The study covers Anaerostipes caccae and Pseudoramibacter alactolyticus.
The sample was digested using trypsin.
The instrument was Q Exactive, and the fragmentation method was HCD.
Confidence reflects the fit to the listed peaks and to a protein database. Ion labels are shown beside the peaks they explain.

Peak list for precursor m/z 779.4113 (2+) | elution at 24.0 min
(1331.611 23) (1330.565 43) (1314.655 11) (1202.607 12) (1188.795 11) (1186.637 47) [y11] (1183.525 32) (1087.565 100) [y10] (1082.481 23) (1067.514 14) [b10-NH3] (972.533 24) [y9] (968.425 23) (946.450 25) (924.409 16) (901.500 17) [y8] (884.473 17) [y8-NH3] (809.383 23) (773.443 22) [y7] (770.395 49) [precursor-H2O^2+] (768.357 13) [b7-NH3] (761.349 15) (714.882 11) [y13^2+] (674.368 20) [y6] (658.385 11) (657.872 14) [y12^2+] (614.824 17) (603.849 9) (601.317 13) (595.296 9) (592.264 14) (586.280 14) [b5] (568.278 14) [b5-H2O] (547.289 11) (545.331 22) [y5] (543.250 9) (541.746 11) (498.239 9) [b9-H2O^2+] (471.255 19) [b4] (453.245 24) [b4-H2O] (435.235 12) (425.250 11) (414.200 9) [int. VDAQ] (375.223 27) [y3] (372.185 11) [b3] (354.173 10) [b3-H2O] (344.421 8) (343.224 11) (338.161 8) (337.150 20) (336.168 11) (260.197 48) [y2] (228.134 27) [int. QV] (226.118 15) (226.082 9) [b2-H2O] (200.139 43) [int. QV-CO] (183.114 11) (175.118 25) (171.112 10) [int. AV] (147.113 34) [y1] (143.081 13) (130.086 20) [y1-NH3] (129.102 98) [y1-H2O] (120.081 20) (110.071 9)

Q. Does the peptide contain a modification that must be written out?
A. Negative.

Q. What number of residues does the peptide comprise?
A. 14 residues long.

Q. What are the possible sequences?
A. ENKVDAQVEAVDLK
Estimated probability: 0.99